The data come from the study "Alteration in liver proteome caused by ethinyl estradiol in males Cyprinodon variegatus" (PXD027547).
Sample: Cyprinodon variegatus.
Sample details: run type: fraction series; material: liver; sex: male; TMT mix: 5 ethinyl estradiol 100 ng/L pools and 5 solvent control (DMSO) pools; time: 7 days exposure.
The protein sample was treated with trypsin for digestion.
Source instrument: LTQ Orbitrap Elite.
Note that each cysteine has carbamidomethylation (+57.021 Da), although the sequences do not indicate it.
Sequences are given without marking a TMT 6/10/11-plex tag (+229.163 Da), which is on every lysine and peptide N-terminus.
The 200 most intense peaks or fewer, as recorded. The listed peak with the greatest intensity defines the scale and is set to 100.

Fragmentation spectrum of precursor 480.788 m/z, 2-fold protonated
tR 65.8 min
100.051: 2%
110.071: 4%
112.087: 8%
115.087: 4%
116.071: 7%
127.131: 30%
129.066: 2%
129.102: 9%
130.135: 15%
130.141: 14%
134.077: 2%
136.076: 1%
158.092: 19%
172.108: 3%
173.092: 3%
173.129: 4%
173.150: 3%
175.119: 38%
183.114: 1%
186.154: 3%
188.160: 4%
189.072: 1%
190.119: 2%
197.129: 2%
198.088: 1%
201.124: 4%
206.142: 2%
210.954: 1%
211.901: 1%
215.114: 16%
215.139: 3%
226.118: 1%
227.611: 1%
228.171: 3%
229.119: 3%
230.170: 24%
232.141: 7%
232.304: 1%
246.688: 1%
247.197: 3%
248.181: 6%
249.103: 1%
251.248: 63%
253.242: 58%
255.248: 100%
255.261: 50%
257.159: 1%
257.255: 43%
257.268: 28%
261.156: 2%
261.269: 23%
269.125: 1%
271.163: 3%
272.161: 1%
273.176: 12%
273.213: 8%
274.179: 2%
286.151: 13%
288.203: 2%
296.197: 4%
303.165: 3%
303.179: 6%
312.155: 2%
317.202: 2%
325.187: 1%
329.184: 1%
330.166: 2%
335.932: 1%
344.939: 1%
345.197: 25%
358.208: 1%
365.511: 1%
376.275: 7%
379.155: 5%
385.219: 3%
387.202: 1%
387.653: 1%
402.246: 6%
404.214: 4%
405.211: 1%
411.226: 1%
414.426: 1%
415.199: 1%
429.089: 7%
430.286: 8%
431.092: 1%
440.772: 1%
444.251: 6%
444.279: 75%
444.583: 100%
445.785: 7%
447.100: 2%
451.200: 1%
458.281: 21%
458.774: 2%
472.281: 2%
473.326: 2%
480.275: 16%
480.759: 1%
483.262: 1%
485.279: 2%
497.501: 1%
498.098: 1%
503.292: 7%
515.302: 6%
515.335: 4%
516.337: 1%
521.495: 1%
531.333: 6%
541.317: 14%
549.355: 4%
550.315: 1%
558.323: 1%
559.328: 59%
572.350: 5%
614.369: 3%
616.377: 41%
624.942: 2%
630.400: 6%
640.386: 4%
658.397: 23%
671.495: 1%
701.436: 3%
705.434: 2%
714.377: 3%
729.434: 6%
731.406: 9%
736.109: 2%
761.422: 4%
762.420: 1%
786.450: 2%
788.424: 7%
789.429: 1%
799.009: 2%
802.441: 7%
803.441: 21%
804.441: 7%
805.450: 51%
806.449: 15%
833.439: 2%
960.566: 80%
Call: DLTVAGR [secure, 98%]
Mods: only the fixed ones
Molecular formula: C38[13C]4H74N11[15N]O13
Bonds covered: 6 of 6
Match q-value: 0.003
From protein: Aspartyl aminopeptidase (A0A3Q2CGC0)
Residues: 130-136
Taxon: Cyprinodon variegatus
Residues the ladder does not order: none
Fragment matches: 175.119 -> y1; 232.141 -> y2; 303.179 -> y3; 402.246 -> y4; 503.292 -> y5; 616.377 -> y6; 345.197 -> b1; 458.281 -> b2; 559.328 -> b3; 658.397 -> b4; 729.434 -> b5; 786.450 -> b6; 158.092 -> y1-17; 215.114 -> y2-17; 286.151 -> y3-17; 385.219 -> y4-17; 485.279 -> y5-18; 541.317 -> b3-18; 640.386 -> b4-18; 317.202 -> a1; 430.286 -> a2; 531.333 -> a3; 630.400 -> a4; 701.436 -> a5; 960.566 -> parent; 272.161 -> int(TVA); 329.184 -> int(TVAG); 112.087 -> immonium R-17; 230.170 -> tag ion; 127.131 -> tag reporter; 130.135 -> tag reporter; 130.141 -> tag reporter